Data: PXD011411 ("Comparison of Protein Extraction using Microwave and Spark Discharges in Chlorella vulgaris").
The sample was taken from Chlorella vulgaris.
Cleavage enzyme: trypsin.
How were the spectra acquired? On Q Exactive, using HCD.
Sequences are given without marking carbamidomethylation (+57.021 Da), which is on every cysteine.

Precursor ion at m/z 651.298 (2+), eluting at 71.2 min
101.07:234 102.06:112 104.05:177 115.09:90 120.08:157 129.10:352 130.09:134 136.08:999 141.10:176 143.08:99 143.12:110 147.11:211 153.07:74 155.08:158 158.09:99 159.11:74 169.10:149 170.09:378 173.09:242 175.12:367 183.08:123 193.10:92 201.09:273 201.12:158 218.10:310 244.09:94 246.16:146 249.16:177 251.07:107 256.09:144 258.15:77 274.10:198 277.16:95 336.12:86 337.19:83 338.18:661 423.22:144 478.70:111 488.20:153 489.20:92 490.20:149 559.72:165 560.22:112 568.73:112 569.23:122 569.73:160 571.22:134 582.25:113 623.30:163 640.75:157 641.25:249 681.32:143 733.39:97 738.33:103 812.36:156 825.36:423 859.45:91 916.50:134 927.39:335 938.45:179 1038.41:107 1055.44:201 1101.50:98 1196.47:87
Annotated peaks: a1 at 102.06, imm(F) at 120.08, y1-H2O at 129.10, y1-NH3 at 130.09, imm(Y) at 136.08, y1 at 147.11, a2 at 173.09, b2-H2O at 183.08, b2 at 201.09, int. SDA-H2O at 256.09, y2-H2O at 258.15, int. SDA at 274.10, y3 at 423.22, y5 at 623.30, y6 at 738.33, y7 at 825.36, y8 at 938.45, y9 at 1101.50
Best candidate: EAYLSDAEFEK [high]
Modifications: none
Share of listed intensity explained: 36%
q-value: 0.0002
Source protein: HP domain-containing protein (D9Q98_003221, A0A9D4TTJ5)
Taxon: Chlorella vulgaris